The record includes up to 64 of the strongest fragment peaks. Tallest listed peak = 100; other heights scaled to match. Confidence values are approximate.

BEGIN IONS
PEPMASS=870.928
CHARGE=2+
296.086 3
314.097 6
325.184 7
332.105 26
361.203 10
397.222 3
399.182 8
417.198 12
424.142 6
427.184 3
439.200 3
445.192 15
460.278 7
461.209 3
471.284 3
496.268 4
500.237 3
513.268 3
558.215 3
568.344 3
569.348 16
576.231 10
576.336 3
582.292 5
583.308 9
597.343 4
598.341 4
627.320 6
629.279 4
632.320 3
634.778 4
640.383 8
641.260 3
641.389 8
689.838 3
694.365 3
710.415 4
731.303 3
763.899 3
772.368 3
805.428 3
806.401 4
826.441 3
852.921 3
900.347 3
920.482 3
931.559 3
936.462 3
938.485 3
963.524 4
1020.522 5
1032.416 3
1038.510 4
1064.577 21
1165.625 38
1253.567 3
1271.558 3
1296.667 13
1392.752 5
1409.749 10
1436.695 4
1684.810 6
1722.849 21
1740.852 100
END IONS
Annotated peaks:
- y3, 361.20
- y4, 460.28
- y5, 597.34
- y6, 710.42
- y9, 963.52
- y10, 1064.58
- y11, 1165.63
- y11^2+, 583.31
- y12, 1296.67
- y13, 1409.75
- y15^2+, 806.40
- b3, 332.11
- b4, 445.19
- b5, 576.23
- b3-H2O, 314.10
- b4-H2O, 427.18
- b5-H2O, 558.22
- a4, 417.20
- parent, 1740.85
Assignment: ESDIMTTN(-nh3)GVIHVVDK (70%) or another sequence or form (30%)

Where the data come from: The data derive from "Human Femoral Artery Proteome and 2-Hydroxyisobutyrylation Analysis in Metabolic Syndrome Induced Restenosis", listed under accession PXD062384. Sampled organism(s): Homo sapiens. Proteins were digested with trypsin. These spectra were measured on timsTOF Pro. The software merged each recognised isotope cluster into one peak at charge 1.